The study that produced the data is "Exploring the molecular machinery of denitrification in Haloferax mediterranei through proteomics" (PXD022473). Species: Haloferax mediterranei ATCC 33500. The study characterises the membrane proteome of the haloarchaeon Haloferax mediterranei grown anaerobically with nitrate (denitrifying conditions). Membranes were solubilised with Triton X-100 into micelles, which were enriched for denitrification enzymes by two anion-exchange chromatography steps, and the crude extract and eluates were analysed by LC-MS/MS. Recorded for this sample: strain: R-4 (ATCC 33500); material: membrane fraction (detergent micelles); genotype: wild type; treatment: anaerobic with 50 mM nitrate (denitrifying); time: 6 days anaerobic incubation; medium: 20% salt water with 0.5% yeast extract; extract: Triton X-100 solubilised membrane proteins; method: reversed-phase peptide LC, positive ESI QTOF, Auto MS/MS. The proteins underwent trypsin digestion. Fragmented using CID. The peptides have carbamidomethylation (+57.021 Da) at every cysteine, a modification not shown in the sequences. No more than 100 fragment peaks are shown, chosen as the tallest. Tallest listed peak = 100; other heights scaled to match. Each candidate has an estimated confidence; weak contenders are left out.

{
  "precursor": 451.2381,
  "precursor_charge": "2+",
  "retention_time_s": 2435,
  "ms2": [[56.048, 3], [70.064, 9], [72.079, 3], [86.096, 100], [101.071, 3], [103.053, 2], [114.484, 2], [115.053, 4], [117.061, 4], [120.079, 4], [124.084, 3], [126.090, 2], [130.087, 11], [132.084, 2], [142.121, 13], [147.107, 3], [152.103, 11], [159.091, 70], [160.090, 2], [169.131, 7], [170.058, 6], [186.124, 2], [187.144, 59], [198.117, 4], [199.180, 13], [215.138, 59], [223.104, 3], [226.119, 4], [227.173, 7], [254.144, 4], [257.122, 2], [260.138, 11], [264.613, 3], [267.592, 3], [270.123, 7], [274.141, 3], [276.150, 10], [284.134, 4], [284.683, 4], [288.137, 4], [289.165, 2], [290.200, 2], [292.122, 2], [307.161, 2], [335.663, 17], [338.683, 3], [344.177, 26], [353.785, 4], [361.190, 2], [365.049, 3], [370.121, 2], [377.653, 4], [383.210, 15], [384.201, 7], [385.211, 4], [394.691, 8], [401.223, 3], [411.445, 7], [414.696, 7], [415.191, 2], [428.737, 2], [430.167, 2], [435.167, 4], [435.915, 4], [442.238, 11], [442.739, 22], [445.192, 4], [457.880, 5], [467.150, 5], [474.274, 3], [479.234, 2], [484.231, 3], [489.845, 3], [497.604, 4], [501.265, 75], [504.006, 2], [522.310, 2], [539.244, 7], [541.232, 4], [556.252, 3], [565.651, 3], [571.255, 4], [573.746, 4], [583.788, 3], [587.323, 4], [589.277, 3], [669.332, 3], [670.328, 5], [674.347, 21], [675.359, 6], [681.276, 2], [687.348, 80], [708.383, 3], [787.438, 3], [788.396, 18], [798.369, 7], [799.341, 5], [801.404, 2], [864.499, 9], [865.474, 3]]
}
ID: LTWPQEK, weak, 60%; or other, weak, 40%
Measured neutral mass: 900.462 Da
Annotated peaks:
70.064 → imm(P)
86.096 → imm(L/I)
101.071 → imm(Q)
130.087 → y1-NH3+
159.091 → imm(W)
187.144 → a2+
215.138 → b2+
226.119 → internal PQ
260.138 → internal TW-CO
270.123 → internal TW-H2O
276.150 → y2+
288.137 → internal TW
335.663 → y5-NH3++
344.177 → y5++
383.210 → b3-H2O+
401.223 → b3+
442.238 → p-H2O++
484.231 → y4-NH3+
501.265 → y4+
669.332 → y5-H2O+
670.328 → y5-NH3+
687.348 → y5+
788.396 → y6+